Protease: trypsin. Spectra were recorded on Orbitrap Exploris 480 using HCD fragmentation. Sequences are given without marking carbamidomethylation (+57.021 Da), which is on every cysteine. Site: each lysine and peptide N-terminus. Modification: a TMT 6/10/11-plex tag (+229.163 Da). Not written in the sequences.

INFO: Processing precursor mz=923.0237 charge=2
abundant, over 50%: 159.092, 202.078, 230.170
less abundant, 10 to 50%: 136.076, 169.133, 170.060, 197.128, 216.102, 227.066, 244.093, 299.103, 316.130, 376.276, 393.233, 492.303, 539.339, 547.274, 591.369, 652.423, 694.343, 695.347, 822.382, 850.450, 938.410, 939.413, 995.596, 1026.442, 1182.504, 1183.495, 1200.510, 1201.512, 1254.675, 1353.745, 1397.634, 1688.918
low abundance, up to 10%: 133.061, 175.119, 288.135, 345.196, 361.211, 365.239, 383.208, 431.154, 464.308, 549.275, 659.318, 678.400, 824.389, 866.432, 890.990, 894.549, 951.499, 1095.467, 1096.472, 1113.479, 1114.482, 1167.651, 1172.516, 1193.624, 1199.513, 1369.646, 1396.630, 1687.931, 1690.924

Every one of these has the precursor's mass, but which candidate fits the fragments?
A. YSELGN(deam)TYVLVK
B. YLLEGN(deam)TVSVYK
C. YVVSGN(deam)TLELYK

Chosen: C (YVVSGN(deam)TLELYK). b and y ions with a match: 2 for A, 3 for B and 15 for C.

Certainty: 0.98
Fragment matches: y1 +K = 376.276 | y2 +Y = 539.339 | y3 +L = 652.423 | y5 +LE = 894.549 | y6 +T = 995.596 | y8 +GN(deam) = 1167.651 | y9 +S = 1254.675 | y10 +V = 1353.745 | b1 +Y = 393.233 | b2 +V = 492.303 | b3 +V = 591.369 | b4 +S = 678.400 | b6 +GN(deam) = 850.450 | b7 +T = 951.499 | b9 +LE = 1193.624 | a1 = 365.239 | a2 = 464.308 | Imm-Y = 136.076 | intact tag = 230.170